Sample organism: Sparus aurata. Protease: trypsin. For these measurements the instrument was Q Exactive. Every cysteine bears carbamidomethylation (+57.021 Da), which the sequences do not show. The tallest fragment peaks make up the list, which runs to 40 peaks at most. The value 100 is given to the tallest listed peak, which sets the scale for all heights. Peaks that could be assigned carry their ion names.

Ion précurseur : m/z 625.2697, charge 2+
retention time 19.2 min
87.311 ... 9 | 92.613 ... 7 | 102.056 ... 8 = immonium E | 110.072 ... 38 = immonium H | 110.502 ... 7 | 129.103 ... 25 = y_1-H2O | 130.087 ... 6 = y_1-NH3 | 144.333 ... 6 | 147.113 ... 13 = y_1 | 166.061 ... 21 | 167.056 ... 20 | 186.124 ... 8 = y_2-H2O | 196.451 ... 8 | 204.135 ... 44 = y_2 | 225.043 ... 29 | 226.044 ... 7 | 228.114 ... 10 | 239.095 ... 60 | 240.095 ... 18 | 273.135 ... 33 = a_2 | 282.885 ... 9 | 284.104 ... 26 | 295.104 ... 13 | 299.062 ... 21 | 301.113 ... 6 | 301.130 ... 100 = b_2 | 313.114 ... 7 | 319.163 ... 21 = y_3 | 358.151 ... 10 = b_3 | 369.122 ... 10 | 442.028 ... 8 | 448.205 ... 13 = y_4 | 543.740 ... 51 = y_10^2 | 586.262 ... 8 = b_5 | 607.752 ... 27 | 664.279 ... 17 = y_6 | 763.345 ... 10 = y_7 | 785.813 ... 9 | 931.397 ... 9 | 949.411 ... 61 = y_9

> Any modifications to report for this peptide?
No modifications to list.

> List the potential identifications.
YHGEVSEEDGK (almost certain)

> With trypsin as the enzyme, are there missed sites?
There are none.

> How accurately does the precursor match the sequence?
Theoretical m/z 625.2702; mass error -0.8 ppm.